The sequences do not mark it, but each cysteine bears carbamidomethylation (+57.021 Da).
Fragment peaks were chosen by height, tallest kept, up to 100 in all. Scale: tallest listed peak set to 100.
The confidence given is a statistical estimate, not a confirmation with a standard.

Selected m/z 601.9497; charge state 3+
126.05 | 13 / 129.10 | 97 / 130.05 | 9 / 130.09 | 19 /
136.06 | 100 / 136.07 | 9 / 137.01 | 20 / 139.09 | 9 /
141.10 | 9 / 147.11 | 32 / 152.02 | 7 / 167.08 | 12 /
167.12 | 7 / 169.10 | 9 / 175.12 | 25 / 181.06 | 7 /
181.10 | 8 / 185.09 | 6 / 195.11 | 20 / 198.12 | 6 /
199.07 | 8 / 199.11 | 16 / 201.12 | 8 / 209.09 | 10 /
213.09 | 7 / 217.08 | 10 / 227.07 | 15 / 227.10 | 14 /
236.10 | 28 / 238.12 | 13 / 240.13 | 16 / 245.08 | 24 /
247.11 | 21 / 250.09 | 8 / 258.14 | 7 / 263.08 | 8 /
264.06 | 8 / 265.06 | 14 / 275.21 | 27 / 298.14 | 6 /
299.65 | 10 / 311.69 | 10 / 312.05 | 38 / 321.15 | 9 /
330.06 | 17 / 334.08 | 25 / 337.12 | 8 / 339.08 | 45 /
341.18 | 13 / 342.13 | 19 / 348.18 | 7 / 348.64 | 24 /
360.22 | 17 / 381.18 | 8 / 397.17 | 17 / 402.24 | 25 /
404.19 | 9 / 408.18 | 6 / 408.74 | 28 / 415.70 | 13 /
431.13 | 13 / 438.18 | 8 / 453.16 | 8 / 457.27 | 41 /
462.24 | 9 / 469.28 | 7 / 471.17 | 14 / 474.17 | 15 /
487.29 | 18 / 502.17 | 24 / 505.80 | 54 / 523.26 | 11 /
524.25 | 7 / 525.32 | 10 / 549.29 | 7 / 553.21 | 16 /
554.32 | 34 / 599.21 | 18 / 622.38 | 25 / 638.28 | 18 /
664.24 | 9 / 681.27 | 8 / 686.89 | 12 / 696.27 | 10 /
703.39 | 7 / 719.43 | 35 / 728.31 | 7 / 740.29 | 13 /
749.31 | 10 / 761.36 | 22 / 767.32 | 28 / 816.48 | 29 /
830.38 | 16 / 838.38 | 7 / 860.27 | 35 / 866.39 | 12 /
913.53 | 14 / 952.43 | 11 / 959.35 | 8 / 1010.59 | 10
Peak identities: y1 +R = 175.12; y4 +PPR = 525.32; y5 +P = 622.38; y5^2 = 311.69; y6 +P = 719.43; y6^2 = 360.22; y7 +P = 816.48; y7^2 = 408.74; y8 +P = 913.53; y8^2 = 457.27; y9 +P = 1010.59; y9^2 = 505.80; y10^2 +P = 554.32; y13^2 +PAP = 686.89; b2 +S(ph)P = 265.06; b2-98 = 167.08; b3-98 = 334.08; b4-98 = 431.13; b5-98 = 502.17; b7-98 = 696.27
Potential peptides:
* S(ph)PS(ph)PAPPPPPPPPPRR | very high
Mods: phosphorylation on S1 and phosphorylation on S3
Calculated mass: 1802.8270 Da
Bond coverage: 10 of 15
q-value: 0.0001
Species: Rattus norvegicus
Observed mass: 1802.827 Da

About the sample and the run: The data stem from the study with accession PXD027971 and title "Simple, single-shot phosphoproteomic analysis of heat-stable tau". Species listed for the study: Macaca mulatta and Rattus norvegicus. Proteins were digested with trypsin. Spectrometer: Q Exactive.